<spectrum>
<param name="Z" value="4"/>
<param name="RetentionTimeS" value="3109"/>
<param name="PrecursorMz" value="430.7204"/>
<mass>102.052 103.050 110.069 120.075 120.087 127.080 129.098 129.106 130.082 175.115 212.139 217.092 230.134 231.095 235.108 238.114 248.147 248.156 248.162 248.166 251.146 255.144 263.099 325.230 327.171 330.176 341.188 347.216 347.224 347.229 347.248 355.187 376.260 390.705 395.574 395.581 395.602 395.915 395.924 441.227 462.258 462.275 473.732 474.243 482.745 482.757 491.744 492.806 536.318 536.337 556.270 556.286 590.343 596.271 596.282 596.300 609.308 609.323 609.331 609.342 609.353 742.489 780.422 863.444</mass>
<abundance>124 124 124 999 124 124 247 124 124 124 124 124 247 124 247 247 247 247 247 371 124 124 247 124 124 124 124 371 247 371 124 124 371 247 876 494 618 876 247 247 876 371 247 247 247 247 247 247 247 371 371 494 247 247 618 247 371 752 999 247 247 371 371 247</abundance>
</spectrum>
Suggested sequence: KGDASHLATTEFDVTK, probability 99%
Precursor mass error: +2.9 ppm
Intensity explained: 24%
Precursor neutral mass: 1718.852 Da
Order taken from the database: K1-H6, T15-K16
Interpreted peaks: y2 at 248.162, y3 at 347.229, y4 at 462.258, y5 at 609.323, b6 at 596.282, b7^2+ at 355.187, b8^2+ at 390.705, b9^2+ at 441.227, b10^2+ at 491.744, b11^2+ at 556.270, b9-H2O at 863.444, b10-H2O^2+ at 482.745, immonium H at 110.069

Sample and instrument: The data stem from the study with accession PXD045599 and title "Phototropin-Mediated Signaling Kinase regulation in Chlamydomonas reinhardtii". Taxonomy: Chlamydomonas reinhardtii. Cleavage enzyme: trypsin. MS instrument: TripleTOF 5600.